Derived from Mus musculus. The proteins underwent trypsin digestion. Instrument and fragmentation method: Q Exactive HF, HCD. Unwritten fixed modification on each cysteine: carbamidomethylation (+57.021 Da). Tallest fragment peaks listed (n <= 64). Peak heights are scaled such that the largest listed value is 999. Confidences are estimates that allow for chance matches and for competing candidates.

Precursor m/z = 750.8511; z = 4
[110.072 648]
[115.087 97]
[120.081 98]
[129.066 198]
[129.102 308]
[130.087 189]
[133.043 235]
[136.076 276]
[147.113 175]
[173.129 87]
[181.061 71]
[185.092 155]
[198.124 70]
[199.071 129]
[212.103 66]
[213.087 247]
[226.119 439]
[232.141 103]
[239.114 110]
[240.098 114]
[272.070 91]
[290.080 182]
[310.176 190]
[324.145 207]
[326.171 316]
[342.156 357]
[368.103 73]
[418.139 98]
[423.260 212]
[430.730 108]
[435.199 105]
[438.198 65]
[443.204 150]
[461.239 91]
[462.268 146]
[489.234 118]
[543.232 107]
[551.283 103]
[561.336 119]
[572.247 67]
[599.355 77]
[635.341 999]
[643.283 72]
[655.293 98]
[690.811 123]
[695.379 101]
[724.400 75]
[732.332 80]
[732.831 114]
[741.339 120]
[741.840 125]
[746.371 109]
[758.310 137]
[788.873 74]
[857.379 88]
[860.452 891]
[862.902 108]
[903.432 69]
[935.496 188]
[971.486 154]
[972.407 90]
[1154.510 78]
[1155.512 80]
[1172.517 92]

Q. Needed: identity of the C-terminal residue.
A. Lysine (K)

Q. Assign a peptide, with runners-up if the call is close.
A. GFHTEADVDSLHATIECEQPQPDLYK
Confidence in the match: 99%

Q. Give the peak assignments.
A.
y1	147.11
y2	310.18
y3	423.26
y5	635.34
y7	860.45
y7 2+	430.73
b3	342.16
b4	443.20
b5	572.25
b6	643.28
b7	758.31
b8	857.38
b9	972.41
b11	1172.52
b12 2+	655.29
b13 2+	690.81
b14 2+	741.34
y1-H2O	129.10
y1-NH3	130.09
y6-NH3	746.37
b3-H2O	324.15
b11-H2O	1154.51
b14-H2O 2+	732.33
b15-H2O 2+	788.87
int PD-CO	185.09
int QP-CO	198.12
int PD	213.09
int QP	226.12
int HT	239.11
int EC-H2O	272.07
int EC	290.08
int PDL	326.17
int CEQ	418.14
int PQPD	438.20
int PDLY	489.23
int PQPDL	551.28
imm. H	110.07
imm. F	120.08
imm. C(cam)	133.04
imm. Y	136.08
b14-H2O 2+ isotope	732.83
b14 2+ isotope	741.84
b11-H2O isotope	1155.51

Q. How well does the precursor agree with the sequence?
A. Compared with the calculated m/z (750.8475), the error amounts to +4.9 ppm.

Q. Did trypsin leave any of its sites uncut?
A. There are none.

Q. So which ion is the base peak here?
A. What appears at m/z 635.341 is y5, namely the last 5 residues (PDLYK), charge 1+.

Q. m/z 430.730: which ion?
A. The ion at m/z 430.730 is y7 2+, corresponding to the last 7 residues (PQPDLYK), charge 2+.